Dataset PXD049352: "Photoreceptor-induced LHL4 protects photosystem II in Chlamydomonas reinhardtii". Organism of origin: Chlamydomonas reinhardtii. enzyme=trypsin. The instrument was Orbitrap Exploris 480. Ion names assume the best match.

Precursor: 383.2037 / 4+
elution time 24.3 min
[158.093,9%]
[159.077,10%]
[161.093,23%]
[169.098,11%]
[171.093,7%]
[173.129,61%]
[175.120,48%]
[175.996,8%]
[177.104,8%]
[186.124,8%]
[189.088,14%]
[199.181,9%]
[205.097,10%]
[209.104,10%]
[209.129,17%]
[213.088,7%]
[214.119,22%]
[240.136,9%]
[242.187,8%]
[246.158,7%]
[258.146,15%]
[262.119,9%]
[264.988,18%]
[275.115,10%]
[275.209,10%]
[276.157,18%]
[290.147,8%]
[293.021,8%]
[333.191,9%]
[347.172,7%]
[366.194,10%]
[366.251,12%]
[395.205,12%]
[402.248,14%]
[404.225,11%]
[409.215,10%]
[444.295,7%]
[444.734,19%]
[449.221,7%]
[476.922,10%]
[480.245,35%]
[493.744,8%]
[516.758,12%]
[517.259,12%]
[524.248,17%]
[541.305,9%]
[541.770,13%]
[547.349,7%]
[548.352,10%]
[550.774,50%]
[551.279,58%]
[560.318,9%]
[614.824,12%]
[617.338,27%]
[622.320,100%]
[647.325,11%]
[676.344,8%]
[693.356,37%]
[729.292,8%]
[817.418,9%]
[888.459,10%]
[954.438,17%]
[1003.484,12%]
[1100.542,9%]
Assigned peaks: a2 at 161.093; b2 at 189.088; y2 at 275.209; y6++ at 409.215; y7++ at 444.734; y12+++ at 476.922; y9-H2O++ at 541.770; y9++ at 550.774; y9++ isotope at 551.279; y10++ at 614.824; y6 at 817.418; y7 at 888.459; y8 at 1003.484; y9 at 1100.542
Interpretation: TSLKPN[Deamidated]AHEEFKK - 0.98
Modified residues: deamidation on N6; Molecular formula: C68H108N18O22; Intensity explained: 25%; Source protein: Phosphoinositide phospholipase C (plc, I6PEB9); Location: 171-183